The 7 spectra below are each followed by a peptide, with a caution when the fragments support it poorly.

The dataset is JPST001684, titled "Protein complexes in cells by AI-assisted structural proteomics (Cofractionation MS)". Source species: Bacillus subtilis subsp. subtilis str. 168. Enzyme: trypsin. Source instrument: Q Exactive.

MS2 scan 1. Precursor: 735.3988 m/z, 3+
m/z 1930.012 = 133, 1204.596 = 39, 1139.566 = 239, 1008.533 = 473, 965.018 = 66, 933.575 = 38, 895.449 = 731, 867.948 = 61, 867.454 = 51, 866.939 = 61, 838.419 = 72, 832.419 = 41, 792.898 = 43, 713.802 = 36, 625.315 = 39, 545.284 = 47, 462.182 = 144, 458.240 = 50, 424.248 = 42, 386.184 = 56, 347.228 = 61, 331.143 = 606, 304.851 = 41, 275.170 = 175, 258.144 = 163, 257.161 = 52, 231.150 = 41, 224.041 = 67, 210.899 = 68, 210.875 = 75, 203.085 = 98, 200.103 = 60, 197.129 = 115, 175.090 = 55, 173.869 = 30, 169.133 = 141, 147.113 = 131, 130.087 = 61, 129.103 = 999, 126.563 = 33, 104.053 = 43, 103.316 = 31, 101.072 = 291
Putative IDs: no peptide assigned
Observed mass: 2203.175 Da

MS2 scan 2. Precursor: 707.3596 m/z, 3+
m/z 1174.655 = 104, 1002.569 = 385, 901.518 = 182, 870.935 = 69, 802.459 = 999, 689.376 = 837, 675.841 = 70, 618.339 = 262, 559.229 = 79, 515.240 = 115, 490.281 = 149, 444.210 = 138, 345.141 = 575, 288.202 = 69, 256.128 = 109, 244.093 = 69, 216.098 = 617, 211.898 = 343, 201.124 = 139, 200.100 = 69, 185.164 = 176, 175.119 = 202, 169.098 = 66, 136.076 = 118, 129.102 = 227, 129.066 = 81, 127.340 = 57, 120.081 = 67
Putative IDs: unidentified
Observed mass: 2119.057 Da

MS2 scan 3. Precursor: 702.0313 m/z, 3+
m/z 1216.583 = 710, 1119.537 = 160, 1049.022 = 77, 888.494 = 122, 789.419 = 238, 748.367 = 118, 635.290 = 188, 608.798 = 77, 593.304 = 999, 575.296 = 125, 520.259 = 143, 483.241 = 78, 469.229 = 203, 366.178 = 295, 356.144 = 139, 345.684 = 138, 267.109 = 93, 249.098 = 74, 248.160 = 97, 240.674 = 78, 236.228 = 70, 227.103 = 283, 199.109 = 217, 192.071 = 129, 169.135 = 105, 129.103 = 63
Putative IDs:
  EHVINPVVPEELIDE(me)ETK: 45%
  EHVINPVVPEELIDEE(me)TK: 45%
Positional isomers that this scan does not fully resolve.
Observed mass: 2103.072 Da
Fragment matches, assuming the first: y1-H2O 129.103 | PE-CO internal 199.109 | PE internal 227.103 | y2 248.160 | b2-H2O 249.098 | b2 267.109 | b6++ 345.684 | PEE internal 356.144 | b3 366.178 | PEEL internal 469.229 | y4 520.259 | b5-H2O 575.296 | b5 593.304 | y10++ 608.798 | y5 635.290 | y6 748.367 | b7 789.419 | b8 888.494 | y9 1119.537 | y10 1216.583

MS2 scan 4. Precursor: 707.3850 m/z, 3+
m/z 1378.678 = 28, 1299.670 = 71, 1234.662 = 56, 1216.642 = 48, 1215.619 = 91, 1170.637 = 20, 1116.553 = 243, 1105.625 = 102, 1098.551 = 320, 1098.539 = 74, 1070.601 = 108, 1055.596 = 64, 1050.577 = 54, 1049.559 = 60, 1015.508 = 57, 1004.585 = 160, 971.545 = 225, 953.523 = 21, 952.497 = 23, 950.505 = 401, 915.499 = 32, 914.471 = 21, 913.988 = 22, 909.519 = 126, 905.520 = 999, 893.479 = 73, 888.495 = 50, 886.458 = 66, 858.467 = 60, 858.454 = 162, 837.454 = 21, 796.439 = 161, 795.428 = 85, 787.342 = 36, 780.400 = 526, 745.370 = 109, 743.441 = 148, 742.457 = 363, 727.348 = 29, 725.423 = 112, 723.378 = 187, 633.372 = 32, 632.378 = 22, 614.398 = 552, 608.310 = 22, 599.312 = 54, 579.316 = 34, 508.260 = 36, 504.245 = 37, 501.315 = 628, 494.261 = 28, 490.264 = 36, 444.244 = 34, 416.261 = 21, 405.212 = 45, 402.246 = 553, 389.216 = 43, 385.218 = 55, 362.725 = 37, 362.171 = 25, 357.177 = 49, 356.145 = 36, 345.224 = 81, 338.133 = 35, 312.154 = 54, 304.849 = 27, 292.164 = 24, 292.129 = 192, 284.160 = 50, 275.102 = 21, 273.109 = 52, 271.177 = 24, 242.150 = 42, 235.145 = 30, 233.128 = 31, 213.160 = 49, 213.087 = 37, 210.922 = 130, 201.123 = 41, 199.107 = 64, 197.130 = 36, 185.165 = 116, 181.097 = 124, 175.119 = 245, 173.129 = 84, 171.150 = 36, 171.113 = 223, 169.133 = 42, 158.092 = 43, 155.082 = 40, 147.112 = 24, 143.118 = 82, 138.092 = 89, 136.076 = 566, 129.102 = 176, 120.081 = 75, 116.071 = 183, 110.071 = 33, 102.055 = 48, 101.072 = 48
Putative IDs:
  TPYKGPVE(me)ETVYQLVGGLR: 85%
Modifications: methylation on E8; Precursor mass error: +0.9 ppm; Backbone bonds with an ion: 13 of 18; Observed mass: 2119.133 Da; Order not shown by the fragments: T1-P2, G5-E8, G17-L18
Fragment matches: Imm-Q 101.072 | Imm-E 102.055 | Imm-Y 136.076 | GP internal 155.082 | y1-NH3 158.092 | PV-CO internal 169.133 | a2 171.113 | TV-CO internal 173.129 | y1 175.119 | b2-H2O 181.097 | LV-CO internal 185.165 | PV internal 197.130 | b2 199.107 | TV internal 201.123 | LV internal 213.160 | QL internal 242.150 | y2-NH3 271.177 | E(me)E internal 273.109 | YQ internal 292.129 | YK internal 292.164 | y3 345.224 | b3 362.171 | y4-NH3 385.218 | PYK internal 389.216 | y4 402.246 | YQL internal 405.212 | b4 490.264 | y5 501.315 | b9++ 508.260 | b11-H2O++ 599.312 | b11++ 608.310 | y6 614.398 | y7-NH3 725.423 | y7 742.457 | b13-NH3++ 745.370 | a8 858.467 | b8 886.458 | y8-NH3 888.495 | y8 905.520 | y9 1004.585 | b9 1015.508 | b10-H2O 1098.551 | y10 1105.625 | b10 1116.553 | b11 1215.619 | y11 1234.662 | b12 1378.678

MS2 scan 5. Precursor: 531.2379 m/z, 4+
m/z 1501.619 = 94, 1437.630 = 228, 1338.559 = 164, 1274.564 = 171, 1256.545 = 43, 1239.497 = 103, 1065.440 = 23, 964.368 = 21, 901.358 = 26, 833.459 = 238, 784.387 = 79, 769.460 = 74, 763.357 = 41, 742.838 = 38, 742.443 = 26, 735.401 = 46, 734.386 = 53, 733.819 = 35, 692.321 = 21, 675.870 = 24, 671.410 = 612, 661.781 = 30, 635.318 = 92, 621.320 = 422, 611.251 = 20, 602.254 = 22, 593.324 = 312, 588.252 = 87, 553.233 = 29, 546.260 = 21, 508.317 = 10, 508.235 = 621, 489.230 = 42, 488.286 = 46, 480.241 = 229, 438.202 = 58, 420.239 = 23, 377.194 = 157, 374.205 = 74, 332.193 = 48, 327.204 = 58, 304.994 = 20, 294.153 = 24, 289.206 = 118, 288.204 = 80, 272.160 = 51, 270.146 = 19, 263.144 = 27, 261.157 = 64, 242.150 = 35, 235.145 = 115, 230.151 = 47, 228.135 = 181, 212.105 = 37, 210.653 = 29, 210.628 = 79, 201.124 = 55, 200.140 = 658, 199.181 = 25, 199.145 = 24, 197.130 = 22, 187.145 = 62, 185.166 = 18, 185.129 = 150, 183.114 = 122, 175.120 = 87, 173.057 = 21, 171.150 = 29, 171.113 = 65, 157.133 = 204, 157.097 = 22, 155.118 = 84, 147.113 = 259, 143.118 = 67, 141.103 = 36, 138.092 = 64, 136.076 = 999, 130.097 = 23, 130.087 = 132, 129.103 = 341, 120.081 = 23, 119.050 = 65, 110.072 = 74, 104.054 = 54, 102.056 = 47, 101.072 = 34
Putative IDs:
  RYGMIYVDRDNEGN(deam)GSM(ox)K: 95%
Modifications: deamidation on N14 and oxidation on M17; Precursor mass error: -1.4 ppm; Backbone bonds with an ion: 11 of 17; Observed mass: 2120.922 Da; Order not shown by the fragments: R1-G3, D8-D10, E12-G13, G15-S16
Fragment matches: Imm-E 102.056 | Imm-M 104.054 | y1-H2O 129.103 | y1-NH3 130.087 | Imm-Y 136.076 | y1 147.113 | y2-CH4SO 230.151 | y2 294.153 | y4-CH4SO 374.205 | b3 377.194 | y4 438.202 | a4 480.241 | y5-CH4SO 489.230 | b4 508.235 | y5 553.233 | a5 593.324 | y11-H2O++ 611.251 | b5 621.320 | b10++ 635.318 | b11++ 692.321 | b6 784.387 | y11 1239.497 | y12-CH4SO 1274.564 | y12 1338.559 | y13-CH4SO 1437.630 | y13 1501.619

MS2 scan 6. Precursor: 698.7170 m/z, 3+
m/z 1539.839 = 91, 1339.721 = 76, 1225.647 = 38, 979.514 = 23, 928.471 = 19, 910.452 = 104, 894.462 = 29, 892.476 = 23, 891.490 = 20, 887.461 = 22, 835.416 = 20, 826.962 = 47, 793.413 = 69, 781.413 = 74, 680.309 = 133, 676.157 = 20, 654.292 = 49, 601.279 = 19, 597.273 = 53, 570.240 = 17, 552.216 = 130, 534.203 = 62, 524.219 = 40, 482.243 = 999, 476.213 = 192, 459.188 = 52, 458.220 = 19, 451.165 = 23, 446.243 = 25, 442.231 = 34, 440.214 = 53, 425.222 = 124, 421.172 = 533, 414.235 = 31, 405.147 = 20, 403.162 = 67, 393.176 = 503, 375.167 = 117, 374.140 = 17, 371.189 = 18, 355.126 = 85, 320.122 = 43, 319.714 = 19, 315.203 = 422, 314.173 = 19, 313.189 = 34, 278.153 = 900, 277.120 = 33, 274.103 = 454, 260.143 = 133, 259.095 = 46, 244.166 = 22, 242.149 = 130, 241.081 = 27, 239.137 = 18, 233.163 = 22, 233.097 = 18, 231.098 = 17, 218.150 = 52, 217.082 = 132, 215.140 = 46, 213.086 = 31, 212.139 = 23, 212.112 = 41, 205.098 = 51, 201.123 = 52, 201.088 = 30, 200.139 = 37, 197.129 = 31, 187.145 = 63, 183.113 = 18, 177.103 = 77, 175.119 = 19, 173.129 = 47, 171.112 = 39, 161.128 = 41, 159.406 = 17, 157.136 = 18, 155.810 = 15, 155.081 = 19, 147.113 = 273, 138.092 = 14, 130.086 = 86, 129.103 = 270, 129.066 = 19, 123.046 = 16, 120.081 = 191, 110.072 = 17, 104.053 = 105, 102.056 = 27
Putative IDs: no reliable match
Observed mass: 2093.129 Da

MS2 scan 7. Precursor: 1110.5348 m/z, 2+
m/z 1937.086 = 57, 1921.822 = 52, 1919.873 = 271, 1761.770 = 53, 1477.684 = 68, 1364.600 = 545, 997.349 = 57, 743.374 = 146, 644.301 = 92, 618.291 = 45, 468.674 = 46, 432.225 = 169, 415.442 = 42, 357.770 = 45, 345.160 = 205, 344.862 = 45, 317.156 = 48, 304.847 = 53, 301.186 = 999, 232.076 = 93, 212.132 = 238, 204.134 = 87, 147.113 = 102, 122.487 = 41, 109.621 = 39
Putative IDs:
  C(pam)GIGEIVIPENEPGSSIMPGK, carrying a sodium ion in place of a proton (+21.982 Da) at an undetermined site: 40%
Observed mass: 2219.055 Da
Fragment matches: y1 147.113 | y2 204.134 | b2 232.076 | y3 301.186 | b3 345.160 | y4 432.225 | b6 644.301 | b7 743.374 | y13 1364.600 | y14 1477.684 | b18 1919.873